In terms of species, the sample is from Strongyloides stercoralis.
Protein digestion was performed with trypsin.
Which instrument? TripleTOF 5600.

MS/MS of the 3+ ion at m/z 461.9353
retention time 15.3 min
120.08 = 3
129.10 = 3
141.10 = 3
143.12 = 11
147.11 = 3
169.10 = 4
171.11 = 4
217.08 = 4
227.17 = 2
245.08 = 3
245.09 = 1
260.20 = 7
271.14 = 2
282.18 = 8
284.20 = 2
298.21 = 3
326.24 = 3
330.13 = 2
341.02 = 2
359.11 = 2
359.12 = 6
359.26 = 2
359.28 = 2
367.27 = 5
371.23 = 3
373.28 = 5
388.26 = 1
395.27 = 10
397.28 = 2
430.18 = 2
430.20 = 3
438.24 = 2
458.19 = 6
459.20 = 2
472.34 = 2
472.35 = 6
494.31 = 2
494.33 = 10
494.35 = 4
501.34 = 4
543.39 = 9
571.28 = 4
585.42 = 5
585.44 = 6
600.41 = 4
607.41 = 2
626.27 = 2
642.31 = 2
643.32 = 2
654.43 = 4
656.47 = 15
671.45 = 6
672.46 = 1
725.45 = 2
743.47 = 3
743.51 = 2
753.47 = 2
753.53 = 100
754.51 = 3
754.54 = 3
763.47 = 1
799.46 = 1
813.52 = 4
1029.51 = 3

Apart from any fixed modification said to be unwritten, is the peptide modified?
No modification to report.

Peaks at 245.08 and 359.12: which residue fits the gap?
The match is asparagine (N): gap 114.04, residue mass 114.04.

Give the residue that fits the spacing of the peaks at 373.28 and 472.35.
Gap 99.07: valine (V), residue mass 99.07.

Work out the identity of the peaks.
[(543.39, "y5"), (260.20, "y2"), (359.12, "b3"), (458.19, "b4"), (671.45, "y6"), (472.35, "y4"), (373.28, "y3"), (813.52, "y8"), (571.28, "b5"), (217.08, "a2"), (245.08, "b2"), (147.11, "y1"), (129.10, "y1-H2O"), (326.24, "int. VLL"), (397.28, "int. AVLL"), (642.31, "b6"), (284.20, "int. VLA"), (725.45, "y7-NH3"), (271.14, "int. AAQ")]

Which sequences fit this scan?
DENVLAAQAVLLK (99%)

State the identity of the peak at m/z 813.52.
The peak at m/z 813.52 is y8: the last 8 residues (AAQAVLLK), charge 1+.

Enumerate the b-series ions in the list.
b2, b3, b4, b5 and b6.

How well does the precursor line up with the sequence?
Theoretical m/z 461.9329; mass error +5.2 ppm.

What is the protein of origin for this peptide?
Fructose-bisphosphate aldolase (A0A0K0DWR6), residues 319 to 331.